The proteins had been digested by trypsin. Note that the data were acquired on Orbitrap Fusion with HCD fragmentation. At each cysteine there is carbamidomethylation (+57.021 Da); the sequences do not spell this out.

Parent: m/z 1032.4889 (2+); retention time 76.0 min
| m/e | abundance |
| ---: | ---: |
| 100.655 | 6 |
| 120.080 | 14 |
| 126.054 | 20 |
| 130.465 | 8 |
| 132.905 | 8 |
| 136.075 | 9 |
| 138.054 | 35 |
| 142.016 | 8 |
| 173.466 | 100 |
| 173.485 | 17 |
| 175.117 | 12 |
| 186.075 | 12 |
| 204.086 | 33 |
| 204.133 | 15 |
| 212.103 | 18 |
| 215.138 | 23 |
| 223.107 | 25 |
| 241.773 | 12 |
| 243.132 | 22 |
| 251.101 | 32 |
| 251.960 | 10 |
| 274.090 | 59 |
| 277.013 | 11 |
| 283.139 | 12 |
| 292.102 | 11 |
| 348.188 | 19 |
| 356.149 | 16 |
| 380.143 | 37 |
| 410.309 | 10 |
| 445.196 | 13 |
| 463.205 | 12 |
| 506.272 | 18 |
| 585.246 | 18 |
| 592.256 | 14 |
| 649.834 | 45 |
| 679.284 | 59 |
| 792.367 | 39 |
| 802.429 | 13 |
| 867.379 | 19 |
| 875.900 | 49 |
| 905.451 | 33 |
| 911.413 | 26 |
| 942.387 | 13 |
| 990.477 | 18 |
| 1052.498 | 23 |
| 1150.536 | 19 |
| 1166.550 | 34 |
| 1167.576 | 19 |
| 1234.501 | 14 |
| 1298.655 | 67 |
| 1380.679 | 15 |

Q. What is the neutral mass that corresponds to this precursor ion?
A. Neutral mass: 2062.963 Da; formula: (m/z − 1.00728) × 2.

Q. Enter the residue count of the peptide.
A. The peptide has 19 residues.

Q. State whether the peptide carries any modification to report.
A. None.

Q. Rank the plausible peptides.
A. ELAPNCNVNFLLSEDGSGK [99%]

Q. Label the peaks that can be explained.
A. 120.08 [immonium F]; 204.13 [y2]; 215.14 [a2]; 243.13 [b2]; 283.14 [int(APN)]; 348.19 [y4]; 445.20 [y5-H2O]; 592.26 [y6]; 679.28 [y7]; 792.37 [y8]; 867.38 [y16-NH3 2+]; 875.90 [y16 2+]; 905.45 [y9]; 911.41 [y17 2+]; 1166.55 [y11]